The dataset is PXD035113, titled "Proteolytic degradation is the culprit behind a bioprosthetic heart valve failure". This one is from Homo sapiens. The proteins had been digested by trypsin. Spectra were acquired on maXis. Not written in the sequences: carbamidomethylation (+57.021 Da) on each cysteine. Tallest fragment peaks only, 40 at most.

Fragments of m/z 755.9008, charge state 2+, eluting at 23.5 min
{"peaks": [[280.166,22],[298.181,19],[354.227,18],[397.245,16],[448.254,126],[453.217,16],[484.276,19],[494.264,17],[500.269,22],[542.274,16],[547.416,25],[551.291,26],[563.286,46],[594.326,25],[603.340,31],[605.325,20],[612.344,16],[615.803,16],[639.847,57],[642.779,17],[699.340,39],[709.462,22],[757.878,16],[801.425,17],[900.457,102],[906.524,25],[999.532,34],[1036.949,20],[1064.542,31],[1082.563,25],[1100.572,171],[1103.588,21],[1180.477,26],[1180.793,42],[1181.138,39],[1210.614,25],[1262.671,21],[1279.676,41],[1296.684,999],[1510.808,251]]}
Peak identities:
448.25	y4
563.29	y5
900.46	y8
999.53	y9
500.27	y9^2+
1100.57	y10
1296.68	y12
1210.61	b11
1082.56	y10-18
542.27	y10-17^2+
1279.68	y12-17
639.85	y12-18^2+
494.26	b5-18
397.25	internal-VPVT
Best candidate: DVPVTVTVHDFPGK, probability 0.99
Theoretical neutral mass: 1509.7827 Da | Precursor mass error: +2.8 ppm | Share of listed intensity explained: 67% | Bond coverage: 7 of 13 | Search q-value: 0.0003 | Protein: Complement C3 (C3, P01024) | Species: Homo sapiens | Peptide ends: one end was not made by the enzyme